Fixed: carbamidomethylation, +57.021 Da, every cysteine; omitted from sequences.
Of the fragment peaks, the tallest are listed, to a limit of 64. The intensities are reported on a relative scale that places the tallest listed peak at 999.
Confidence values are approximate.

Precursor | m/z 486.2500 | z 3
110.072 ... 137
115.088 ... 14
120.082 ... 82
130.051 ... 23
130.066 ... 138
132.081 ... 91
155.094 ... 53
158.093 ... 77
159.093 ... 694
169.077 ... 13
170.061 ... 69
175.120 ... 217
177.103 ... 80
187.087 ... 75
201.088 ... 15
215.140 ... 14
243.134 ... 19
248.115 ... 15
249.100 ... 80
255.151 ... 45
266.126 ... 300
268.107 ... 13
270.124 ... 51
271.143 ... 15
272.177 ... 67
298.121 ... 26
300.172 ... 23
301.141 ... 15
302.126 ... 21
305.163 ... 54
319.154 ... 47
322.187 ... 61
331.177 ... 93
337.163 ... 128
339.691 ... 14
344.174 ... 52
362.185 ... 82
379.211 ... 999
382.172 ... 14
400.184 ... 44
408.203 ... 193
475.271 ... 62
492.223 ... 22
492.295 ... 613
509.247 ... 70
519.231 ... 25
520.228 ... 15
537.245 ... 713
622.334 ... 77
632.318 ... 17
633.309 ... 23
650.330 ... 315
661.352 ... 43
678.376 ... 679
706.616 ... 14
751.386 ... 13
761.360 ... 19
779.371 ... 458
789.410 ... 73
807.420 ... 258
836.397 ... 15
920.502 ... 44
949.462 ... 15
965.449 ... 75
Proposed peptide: HQAAEIEWLGFR 90%
Mods: none; Formula: C67H97N19O18; Precursor error: +1.6 ppm; Taxon: Homo sapiens; Measured neutral mass: 1455.728 Da
Fragment assignments:
- imm H, 110.072
- imm F, 120.082
- y1-NH3, 158.093
- imm W, 159.093
- y1, 175.120
- internal AE, 201.088
- internal EI-CO, 215.140
- internal EI, 243.134
- b2-H2O, 248.115
- b2-NH3, 249.100
- b2, 266.126
- internal QAA, 271.143
- internal WL-CO, 272.177
- internal WL, 300.172
- y2-NH3, 305.163
- b3-H2O, 319.154
- y2, 322.187
- y5-NH3++, 331.177
- b3, 337.163
- y5++, 339.691
- y3-NH3, 362.185
- y3, 379.211
- internal QAAE, 400.184
- b4, 408.203
- y4-NH3, 475.271
- y4, 492.295
- a5, 509.247
- b5-H2O, 519.231
- b5, 537.245
- a6, 622.334
- b6-H2O, 632.318
- b6, 650.330
- y5-NH3, 661.352
- y5, 678.376
- b7-H2O, 761.360
- b7, 779.371
- y6-H2O, 789.410
- y6, 807.420
- y7, 920.502
- b8, 965.449

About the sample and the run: organism=Homo sapiens. How were the ions fragmented? By HCD.